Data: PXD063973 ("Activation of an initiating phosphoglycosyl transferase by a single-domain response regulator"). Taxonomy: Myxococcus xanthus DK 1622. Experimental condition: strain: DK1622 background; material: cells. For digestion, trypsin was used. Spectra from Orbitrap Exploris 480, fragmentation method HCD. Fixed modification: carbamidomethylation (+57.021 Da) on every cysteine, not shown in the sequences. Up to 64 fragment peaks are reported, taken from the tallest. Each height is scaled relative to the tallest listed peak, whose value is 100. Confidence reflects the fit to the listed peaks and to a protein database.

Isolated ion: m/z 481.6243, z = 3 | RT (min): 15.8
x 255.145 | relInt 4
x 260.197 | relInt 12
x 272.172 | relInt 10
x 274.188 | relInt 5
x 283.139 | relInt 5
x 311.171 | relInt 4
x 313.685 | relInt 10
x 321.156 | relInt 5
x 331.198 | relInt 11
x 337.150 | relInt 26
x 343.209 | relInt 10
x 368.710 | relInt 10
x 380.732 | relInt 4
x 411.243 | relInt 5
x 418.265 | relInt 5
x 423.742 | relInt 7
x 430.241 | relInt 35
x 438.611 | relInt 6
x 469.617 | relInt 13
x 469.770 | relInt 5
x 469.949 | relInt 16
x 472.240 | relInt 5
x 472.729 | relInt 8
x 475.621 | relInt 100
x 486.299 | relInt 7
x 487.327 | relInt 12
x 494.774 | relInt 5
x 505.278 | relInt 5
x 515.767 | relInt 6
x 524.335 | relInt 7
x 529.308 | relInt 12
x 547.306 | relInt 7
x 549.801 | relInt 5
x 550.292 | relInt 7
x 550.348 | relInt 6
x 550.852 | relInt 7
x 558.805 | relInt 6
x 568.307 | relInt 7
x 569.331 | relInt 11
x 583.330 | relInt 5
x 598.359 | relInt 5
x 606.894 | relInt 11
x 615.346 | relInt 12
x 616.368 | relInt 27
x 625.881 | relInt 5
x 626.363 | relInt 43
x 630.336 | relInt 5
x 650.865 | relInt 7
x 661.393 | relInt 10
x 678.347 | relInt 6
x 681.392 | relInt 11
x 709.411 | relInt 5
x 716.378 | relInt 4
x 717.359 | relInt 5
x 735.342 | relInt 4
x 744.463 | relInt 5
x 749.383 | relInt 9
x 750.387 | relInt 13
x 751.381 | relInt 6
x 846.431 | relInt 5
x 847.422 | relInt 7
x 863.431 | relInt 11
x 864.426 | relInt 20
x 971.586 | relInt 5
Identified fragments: 260.197 = y2 | 487.327 = y5 | 616.368 = y6 | 744.463 = y7 | 971.586 = y9 | 486.299 = y9^2 | 550.348 = y10^2 | 606.894 = y11^2 | 438.611 = y12^3 | 598.359 = y6-H2O | 568.307 = b5-H2O | 681.392 = b6-H2O | 469.770 = b8-H2O^2 | 583.330 = b11-H2O^2 | 475.621 = prec-H2O^3 | 550.852 = y10^2 M+1
Possible peptides: {"ETLKNLKEGAVLK": "99%"}
Modifications: none
Calculated mass: 1441.8504 Da
Precursor error: +0.4 ppm
Matched intensity: 34%
Backbone bonds with an ion: 8 of 12
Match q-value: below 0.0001
Protein match: Small ribosomal subunit protein bS1 (rpsA, Q1D5U8)
Species: Myxococcus xanthus
Measured neutral mass: 1441.851 Da
Residues whose order the peaks leave open: N5-L6, G9-V11, L12-K13